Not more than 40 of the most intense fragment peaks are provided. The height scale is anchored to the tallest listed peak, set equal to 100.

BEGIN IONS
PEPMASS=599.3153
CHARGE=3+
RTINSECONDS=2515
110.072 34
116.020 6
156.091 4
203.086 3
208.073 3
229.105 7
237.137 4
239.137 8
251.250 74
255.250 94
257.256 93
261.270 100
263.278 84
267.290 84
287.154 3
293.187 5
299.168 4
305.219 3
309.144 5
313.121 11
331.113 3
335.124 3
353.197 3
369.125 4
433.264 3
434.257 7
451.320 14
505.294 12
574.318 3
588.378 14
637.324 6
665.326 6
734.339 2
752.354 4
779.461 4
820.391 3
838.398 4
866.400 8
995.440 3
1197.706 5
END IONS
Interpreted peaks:
y1 +K(+304.21): 451.320
y2 +H: 588.378
b1 +(+304.21)-E: 434.257
b2 +A: 505.294
b3 +C(+57.02): 665.326
b4 +S: 752.354
b5 +N: 866.400
b6 +E: 995.440
b4-H2O: 734.339
a3: 637.324
imm(H): 110.072
Rank 1: (+304.21)-EAC(+57.02)SNENVHK(+304.21) [99%]
Mods: a TMTpro tag on the N-terminus, carbamidomethylation on C3 and a TMTpro tag on K10; Formula: C62[13C]14H124N18[15N]4O25S; Calculated monoisotopic mass: 1794.9180 Da; Share of listed intensity explained: 15%; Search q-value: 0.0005; Measured neutral mass: 1794.924 Da; Residues whose order the peaks leave open: N7-V8

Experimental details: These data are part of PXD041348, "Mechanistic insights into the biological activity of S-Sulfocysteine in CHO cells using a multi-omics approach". The sample originates from Cricetulus griseus. Sample conditions: run type: fraction series; strain: CHO-K1 GS; material: cells; extract: tryptic peptides, high pH reversed-phase fraction; fraction: fraction 2. Protease for the digest: trypsin. Mass spectrometer used: timsTOF Pro.